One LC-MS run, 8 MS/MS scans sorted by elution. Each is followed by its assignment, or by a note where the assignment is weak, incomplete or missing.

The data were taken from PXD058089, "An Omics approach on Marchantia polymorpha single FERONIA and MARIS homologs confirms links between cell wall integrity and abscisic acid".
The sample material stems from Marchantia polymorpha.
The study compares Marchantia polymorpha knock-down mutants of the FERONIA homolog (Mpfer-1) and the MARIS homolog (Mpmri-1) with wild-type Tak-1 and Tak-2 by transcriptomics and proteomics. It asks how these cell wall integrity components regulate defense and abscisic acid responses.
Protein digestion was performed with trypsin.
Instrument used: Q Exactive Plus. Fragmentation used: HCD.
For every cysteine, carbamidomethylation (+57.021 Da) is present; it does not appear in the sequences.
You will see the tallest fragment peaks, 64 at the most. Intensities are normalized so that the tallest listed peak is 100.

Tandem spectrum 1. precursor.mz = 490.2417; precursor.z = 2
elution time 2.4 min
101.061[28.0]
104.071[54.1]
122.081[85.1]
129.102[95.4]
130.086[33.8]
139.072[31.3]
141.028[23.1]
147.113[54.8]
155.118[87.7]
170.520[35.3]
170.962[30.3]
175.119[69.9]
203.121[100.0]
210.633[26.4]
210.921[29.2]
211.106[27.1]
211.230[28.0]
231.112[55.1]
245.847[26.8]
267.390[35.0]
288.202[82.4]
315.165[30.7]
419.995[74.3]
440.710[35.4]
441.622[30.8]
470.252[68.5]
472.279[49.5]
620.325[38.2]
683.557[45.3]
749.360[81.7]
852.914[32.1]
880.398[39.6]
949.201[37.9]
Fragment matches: 147.113 = y1, 620.325 = y5, 749.360 = y6, 880.398 = y7, 440.710 = y7²⁺, 231.112 = b2, 129.102 = y1-H2O, 130.086 = y1-NH3, 203.121 = a2
Peptide matches:
* VMEETKDK | medium, 80%

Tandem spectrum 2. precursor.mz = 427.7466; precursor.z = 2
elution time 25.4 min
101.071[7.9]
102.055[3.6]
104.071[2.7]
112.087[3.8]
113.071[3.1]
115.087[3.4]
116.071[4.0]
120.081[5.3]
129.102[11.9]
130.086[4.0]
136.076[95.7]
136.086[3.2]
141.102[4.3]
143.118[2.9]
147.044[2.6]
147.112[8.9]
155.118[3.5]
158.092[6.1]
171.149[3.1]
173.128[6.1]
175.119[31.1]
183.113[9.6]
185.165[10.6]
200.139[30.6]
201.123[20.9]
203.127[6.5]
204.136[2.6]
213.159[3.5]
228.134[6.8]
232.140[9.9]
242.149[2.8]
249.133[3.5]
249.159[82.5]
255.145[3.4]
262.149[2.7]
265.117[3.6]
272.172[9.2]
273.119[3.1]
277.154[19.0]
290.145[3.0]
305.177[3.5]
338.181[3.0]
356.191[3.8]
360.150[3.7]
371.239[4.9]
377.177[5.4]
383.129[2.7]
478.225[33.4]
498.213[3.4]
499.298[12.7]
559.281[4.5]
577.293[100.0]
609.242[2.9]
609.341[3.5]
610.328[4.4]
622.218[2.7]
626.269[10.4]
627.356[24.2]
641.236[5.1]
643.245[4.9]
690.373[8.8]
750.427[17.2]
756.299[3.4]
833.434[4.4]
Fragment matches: 175.119 = y1, 272.172 = y2, 371.239 = y3, 499.298 = y4, 627.356 = y5, 228.134 = b2, 356.191 = b3, 158.092 = y1-NH3, 255.145 = y2-NH3, 610.328 = y5-NH3, 338.181 = b3-H2O, 200.139 = a2, 101.071 = Q immonium, 112.087 = R-NH3 immonium
Peptide matches:
* NLQQVPR | fairly high, 90%
Error: +1.9 ppm

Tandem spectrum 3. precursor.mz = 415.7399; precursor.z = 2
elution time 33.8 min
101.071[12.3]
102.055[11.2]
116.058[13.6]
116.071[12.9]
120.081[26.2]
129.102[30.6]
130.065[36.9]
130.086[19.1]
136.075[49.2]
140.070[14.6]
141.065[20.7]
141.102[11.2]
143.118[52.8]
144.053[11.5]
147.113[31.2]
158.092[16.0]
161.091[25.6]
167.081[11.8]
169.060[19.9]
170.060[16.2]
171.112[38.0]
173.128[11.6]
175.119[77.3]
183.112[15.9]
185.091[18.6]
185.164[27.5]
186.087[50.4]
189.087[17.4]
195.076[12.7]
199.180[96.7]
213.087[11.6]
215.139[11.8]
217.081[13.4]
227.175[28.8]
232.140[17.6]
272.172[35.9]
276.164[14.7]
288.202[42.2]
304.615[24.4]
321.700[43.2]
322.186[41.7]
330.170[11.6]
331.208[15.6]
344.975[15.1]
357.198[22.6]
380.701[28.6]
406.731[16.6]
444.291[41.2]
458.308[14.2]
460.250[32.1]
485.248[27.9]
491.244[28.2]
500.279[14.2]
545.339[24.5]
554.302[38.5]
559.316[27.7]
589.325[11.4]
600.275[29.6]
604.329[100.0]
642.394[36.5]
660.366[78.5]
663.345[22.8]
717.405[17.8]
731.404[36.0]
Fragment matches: 175.119 = y1, 232.140 = y2, 458.308 = y4, 545.339 = y5, 642.394 = y6, 321.700 = y6²⁺, 189.087 = b2, 158.092 = y1-NH3, 161.091 = a2, 406.731 = precursor-H2O²⁺
Peptide matches:
* TSPSLIGR | fairly high, 85%
Error: -0.6 ppm

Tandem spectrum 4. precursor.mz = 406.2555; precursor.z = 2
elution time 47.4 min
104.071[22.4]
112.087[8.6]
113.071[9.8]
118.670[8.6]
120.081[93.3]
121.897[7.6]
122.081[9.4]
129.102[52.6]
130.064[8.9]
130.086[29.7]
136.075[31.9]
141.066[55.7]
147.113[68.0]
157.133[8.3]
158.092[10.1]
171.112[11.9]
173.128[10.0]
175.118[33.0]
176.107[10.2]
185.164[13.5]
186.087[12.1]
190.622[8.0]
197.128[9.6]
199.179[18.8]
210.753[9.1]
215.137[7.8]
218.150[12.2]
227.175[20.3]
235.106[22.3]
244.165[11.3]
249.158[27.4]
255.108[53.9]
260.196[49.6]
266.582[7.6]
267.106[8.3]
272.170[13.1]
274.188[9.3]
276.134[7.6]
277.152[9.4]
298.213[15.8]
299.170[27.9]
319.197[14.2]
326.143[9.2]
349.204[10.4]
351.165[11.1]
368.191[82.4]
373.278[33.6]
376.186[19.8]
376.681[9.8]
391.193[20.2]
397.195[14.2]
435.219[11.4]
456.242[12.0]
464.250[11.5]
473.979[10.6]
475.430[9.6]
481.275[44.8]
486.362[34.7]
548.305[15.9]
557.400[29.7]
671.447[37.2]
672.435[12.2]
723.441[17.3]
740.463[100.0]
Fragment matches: -
Peptide matches: none found

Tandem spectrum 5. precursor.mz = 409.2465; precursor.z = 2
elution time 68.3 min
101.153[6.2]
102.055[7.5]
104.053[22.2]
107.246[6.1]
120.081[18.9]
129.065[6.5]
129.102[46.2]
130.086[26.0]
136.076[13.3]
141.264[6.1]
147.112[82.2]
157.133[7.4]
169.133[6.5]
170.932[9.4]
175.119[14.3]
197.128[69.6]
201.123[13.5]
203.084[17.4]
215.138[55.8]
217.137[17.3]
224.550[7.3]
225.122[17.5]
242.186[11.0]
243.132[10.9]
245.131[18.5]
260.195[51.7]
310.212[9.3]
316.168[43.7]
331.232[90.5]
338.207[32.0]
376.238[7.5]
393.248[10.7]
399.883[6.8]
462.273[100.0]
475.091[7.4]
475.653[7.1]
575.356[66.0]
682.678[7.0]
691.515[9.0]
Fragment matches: 147.112 = y1, 260.195 = y2, 331.232 = y3, 462.273 = y4, 575.356 = y5, 243.132 = b2, 129.102 = y1-H2O, 130.086 = y1-NH3, 242.186 = y2-H2O, 225.122 = b2-H2O, 338.207 = b3-H2O, 102.055 = a1, 215.138 = a2, 203.084 = internal-MA, 217.137 = internal-LM-CO, 245.131 = internal-LM, 316.168 = internal-LMA, 104.053 = M immonium
Peptide matches:
* ELLMALK | fairly high, 95%
Error: +0.7 ppm
Protein: protein-histidine N-methyltransferase (Mp_7g19620, A0AAF6C1H8)

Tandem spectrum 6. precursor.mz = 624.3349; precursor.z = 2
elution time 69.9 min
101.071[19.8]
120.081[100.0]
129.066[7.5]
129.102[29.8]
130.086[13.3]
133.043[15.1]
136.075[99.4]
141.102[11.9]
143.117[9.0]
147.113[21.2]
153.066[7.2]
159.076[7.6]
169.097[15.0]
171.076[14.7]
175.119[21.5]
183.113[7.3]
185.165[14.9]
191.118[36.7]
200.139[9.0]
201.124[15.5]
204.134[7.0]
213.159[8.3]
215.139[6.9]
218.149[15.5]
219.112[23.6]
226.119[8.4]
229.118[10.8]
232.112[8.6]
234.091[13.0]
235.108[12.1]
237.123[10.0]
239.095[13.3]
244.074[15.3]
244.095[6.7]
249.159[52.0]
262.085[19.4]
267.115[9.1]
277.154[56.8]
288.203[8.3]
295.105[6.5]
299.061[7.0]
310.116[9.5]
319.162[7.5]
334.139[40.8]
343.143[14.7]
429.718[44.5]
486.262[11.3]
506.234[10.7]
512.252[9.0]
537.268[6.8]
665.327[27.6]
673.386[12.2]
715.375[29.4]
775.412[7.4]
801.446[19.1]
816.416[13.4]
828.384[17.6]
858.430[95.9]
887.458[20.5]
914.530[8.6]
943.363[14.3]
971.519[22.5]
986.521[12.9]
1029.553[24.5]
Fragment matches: 147.113 = y1, 218.149 = y2, 673.386 = y6, 801.446 = y7, 914.530 = y8, 1029.553 = y9, 219.112 = b2, 334.139 = b3, 129.102 = y1-H2O, 130.086 = y1-NH3, 200.139 = y2-H2O, 201.124 = y2-NH3, 191.118 = a2, 101.071 = Q immonium, 120.081 = F immonium
Peptide matches:
* FADLQDQLVAK | fairly high, 95%
Error: -0.4 ppm
Protein: Fe2OG dioxygenase domain-containing protein (AXG93_4448s1280, A0A176VDT0)

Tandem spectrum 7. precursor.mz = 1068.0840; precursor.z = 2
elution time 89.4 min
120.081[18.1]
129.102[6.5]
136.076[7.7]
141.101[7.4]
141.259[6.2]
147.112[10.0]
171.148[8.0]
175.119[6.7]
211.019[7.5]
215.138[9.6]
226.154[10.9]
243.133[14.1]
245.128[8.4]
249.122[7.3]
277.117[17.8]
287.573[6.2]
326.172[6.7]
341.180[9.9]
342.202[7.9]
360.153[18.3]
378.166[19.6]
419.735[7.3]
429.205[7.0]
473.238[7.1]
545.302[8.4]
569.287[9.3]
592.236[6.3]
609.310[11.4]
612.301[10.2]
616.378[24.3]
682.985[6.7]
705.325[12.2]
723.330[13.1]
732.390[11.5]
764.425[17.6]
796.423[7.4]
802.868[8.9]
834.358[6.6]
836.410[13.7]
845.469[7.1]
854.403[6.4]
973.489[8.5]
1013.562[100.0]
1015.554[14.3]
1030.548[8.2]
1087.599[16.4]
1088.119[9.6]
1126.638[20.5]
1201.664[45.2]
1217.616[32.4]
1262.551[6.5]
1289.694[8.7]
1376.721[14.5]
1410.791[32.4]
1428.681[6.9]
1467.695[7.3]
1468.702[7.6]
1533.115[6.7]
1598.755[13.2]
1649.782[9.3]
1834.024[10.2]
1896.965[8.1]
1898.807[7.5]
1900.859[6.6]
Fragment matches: -
Peptide matches: no peptide assigned

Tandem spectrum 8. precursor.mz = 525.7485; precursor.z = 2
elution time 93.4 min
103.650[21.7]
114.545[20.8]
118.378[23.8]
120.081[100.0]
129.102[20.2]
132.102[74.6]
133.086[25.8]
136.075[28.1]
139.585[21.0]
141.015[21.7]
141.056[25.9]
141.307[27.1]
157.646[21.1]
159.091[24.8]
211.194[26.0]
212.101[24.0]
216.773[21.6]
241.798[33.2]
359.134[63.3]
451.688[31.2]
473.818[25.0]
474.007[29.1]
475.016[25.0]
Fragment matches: 132.102 = y1, 359.134 = b3, 120.081 = F immonium, 159.091 = W immonium
Peptide matches:
* WGDLFDNAL | very low, 30%